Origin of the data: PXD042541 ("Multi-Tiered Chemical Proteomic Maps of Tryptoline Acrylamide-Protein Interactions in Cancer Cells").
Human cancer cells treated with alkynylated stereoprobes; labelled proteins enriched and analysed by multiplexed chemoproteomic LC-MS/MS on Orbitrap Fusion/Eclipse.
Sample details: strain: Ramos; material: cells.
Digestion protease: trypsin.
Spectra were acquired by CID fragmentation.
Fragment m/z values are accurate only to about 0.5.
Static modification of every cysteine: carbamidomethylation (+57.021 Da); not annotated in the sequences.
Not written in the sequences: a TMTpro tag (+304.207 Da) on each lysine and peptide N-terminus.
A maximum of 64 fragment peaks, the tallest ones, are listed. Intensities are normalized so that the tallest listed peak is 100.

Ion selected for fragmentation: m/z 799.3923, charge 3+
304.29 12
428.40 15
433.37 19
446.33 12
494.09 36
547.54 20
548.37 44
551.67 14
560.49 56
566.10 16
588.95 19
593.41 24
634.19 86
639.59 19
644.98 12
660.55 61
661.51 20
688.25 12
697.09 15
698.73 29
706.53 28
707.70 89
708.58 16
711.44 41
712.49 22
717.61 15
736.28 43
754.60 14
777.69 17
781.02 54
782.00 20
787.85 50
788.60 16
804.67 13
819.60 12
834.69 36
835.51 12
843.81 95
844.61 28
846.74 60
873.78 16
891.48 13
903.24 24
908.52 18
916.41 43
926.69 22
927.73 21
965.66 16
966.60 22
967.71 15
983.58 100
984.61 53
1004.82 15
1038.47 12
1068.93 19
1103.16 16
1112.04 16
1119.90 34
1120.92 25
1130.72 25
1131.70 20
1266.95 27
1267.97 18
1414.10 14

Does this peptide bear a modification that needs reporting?
No modification to report.

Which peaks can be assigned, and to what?
304.29: y2, 433.37: y3, 548.37: y4, 711.44: y5, 983.58: y8, 1130.72: y9, 566.10: y9 2+, 639.59: y10 2+, 697.09: y11 2+, 547.54: b2, 660.55: b3, 717.61: b4, 804.67: b5, 1004.82: b7, 1119.90: b8, 560.49: b8 2+, 1266.95: b9, 634.19: b9 2+, 707.70: b10 2+, 736.28: b11 2+, 843.81: b13 2+, 908.52: y7-H2O, 698.73: b10-H2O 2+, 834.69: b13-H2O 2+, 661.51: b3 isotope, 712.49: y5 isotope, 984.61: y8 isotope, 1120.92: b8 isotope, 1131.70: y9 isotope, 1267.97: b9 isotope

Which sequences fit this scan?
ELIGSSLDFFGQSYDEER (prob. 99%)